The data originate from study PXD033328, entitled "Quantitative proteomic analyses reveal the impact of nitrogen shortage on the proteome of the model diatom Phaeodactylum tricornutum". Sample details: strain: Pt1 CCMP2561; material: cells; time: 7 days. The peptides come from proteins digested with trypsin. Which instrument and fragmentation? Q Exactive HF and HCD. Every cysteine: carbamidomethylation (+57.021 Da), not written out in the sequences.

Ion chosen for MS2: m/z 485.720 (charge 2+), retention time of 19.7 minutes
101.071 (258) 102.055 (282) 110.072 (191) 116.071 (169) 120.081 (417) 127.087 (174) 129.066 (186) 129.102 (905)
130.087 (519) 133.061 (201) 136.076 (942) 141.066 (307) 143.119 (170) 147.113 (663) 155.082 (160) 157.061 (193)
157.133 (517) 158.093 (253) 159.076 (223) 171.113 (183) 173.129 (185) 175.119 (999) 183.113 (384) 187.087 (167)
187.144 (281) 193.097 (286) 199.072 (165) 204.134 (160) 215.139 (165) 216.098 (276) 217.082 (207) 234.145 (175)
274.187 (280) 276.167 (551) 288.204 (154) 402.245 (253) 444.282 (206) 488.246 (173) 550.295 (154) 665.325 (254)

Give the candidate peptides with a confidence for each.
#1 TGM(ox)DEVFR (prob. 99%)

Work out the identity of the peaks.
[(102.055, "imm E"), (120.081, "imm F"), (141.066, "b2-18"), (158.093, "y1-17"), (159.076, "b2"), (175.119, "y1"), (550.295, "y4"), (665.325, "y5")]

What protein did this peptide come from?
ATP-dependent Clp protease proteolytic subunit (PTTT1_LOCUS11971, A0A8J9X0L0), residues 119 to 126.